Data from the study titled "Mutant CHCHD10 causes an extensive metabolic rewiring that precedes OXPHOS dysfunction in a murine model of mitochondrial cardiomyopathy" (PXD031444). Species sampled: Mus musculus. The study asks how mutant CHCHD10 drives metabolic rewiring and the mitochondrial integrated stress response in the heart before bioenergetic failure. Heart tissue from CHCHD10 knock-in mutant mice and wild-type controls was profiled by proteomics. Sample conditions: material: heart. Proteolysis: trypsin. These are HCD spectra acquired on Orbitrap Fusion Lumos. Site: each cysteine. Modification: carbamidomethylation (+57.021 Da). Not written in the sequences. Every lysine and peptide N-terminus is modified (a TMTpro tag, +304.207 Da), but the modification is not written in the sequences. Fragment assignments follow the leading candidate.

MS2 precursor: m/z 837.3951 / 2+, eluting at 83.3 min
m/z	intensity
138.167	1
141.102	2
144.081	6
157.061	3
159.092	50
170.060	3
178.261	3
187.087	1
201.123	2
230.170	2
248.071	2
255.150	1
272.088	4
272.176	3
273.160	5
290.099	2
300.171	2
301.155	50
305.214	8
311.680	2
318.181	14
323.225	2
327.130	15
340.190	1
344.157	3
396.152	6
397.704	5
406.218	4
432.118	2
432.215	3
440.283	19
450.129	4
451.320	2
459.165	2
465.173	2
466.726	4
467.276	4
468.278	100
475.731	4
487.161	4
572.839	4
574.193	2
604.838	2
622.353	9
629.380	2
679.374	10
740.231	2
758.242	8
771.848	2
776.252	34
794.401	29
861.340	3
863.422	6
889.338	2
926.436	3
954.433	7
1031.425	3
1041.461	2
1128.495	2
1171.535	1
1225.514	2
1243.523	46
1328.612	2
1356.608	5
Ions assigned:
m/z 318.181: y2 +WI
m/z 468.278: b1 +Y
m/z 622.353: b3 +PG
m/z 679.374: b4 +G
m/z 794.401: b5 +D
m/z 954.433: b6 +C
m/z 1041.461: b7 +S
m/z 1128.495: b8 +S
m/z 1243.523: b9 +D
m/z 1356.608: b10 +I
m/z 300.171: y2-18
m/z 1225.514: b9-18
m/z 440.283: a1
m/z 926.436: a6
m/z 1328.612: a10
m/z 248.071: CS internal
m/z 272.088: SSD-18 internal
m/z 290.099: SSD internal
m/z 327.130: PGGD internal
m/z 450.129: DCSS internal
m/z 487.161: PGGDC internal
m/z 574.193: PGGDCS internal
m/z 159.092: Imm-W
m/z 305.214: whole tag
Proposed sequence: YPGGDCSSDIWI (confidence 99%)
Calculated mass: 1672.7728 Da; Precursor error: +1.7 ppm; Backbone bonds with an ion: 9 of 11; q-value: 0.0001; Observed mass: 1672.776 Da; Residues whose order the peaks leave open: P2-G3, W11-I12